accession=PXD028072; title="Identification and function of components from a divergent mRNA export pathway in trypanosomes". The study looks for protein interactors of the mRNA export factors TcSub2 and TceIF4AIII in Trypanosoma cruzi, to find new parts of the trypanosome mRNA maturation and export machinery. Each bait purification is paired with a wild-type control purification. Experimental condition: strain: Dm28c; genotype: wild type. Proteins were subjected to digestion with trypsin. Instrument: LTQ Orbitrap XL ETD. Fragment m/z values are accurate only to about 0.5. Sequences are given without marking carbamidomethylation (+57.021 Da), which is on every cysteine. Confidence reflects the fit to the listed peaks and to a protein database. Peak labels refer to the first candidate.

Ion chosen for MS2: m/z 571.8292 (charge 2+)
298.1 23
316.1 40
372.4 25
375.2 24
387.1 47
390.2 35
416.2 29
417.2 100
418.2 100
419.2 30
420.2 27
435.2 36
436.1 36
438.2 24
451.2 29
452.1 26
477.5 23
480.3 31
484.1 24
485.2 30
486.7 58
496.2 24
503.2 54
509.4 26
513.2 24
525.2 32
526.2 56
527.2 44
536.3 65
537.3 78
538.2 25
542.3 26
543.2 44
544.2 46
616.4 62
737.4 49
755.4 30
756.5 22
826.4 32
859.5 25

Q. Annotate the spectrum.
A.
* 536.3 = y9^2+
* 616.4 = y5
* 486.7 = y8^2+
* 503.2 = y4
* 509.4 = b5-18
* 859.5 = y7

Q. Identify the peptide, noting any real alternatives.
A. AVIDKIVNDR
Conf.: near certain